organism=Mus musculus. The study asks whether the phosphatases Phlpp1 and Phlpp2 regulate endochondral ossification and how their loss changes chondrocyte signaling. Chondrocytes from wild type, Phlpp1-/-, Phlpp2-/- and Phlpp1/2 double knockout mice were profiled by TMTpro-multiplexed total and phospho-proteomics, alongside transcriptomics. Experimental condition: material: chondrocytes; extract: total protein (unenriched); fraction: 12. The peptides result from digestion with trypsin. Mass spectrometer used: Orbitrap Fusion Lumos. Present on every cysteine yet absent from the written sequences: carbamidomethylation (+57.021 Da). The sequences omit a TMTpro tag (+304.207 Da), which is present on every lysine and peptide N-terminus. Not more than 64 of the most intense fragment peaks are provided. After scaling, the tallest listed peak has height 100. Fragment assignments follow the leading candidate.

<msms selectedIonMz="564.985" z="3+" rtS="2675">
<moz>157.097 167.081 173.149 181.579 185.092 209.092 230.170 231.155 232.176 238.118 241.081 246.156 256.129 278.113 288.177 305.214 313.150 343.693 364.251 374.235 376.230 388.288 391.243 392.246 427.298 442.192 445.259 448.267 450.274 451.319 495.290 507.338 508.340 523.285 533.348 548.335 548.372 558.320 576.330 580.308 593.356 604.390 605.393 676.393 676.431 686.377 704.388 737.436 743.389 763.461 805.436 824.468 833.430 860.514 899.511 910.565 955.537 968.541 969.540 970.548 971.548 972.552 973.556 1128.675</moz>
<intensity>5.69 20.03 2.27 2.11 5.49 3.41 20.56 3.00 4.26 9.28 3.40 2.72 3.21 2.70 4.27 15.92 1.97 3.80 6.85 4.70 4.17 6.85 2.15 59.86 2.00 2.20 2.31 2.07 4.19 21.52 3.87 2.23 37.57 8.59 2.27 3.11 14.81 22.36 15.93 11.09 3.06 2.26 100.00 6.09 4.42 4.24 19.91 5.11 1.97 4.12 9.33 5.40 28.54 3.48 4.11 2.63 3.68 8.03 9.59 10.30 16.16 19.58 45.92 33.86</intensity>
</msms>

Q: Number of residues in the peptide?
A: Residues: 11.

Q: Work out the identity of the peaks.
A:
- y1, 451.319
- y2, 508.340
- y3, 605.393
- y4, 676.431
- y5, 763.461
- y6, 860.514
- b1, 392.246
- b3, 576.330
- b4, 704.388
- b5, 833.430
- y7-H2O, 971.548
- b3-H2O, 558.320
- b4-H2O, 686.377
- a1, 364.251
- a3, 548.335
- a4, 676.393
- a5, 805.436
- int. PS-CO, 157.097
- int. PS-H2O, 167.081
- int. PS, 185.092
- int. PSA-H2O, 238.118
- int. PSA, 256.129
- int. PSQ, 313.150
- int. PSQE, 442.192
- tag ion, 305.214
- y7-H2O M+1, 972.552

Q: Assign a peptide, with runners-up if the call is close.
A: SPSQEPSAPGK
Match probability: 99%
Close rivals: -

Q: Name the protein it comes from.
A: Eukaryotic translation initiation factor 3 subunit B (Eif3b, Q8JZQ9), residues 88 to 98.